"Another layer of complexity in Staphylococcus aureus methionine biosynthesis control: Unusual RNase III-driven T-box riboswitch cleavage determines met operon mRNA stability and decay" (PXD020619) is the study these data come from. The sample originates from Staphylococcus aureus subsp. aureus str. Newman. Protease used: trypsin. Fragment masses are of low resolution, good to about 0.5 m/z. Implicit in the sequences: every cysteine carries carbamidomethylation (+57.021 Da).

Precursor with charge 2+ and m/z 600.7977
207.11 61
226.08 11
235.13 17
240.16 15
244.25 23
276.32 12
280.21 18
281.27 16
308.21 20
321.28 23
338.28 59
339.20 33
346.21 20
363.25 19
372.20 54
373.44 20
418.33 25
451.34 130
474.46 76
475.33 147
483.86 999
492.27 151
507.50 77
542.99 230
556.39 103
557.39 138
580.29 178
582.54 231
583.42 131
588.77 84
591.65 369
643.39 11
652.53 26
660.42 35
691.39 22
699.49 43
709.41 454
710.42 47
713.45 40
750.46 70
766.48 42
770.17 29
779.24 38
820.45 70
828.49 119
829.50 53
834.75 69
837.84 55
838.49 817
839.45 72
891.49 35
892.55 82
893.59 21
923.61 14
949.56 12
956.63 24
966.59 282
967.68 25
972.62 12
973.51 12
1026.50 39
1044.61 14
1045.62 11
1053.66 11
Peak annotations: 207.11 [a2], 321.28 [y2-NH3], 338.28 [y2], 346.21 [b3-NH3], 363.25 [b3], 451.34 [y3], 474.46 [b4-H2O], 475.33 [b4-NH3], 483.86 [y7^2], 492.27 [b4], 557.39 [y8^2], 580.29 [y4], 591.65 [precursor-H2O^2], 691.39 [y5-H2O], 709.41 [y5], 710.42 [y5 M+1], 750.46 [b6], 820.45 [y6-H2O], 838.49 [y6], 839.45 [y6 M+1], 966.59 [y7], 967.68 [y7 M+1], 1026.50 [b8]
What it could be:
  SFKEEEIYR, confident
PTMs: none
Mass error: -1.2 ppm
Share of listed intensity explained: 69%
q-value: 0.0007
Neutral mass: 1199.581 Da
Order not fixed by the main ion series: none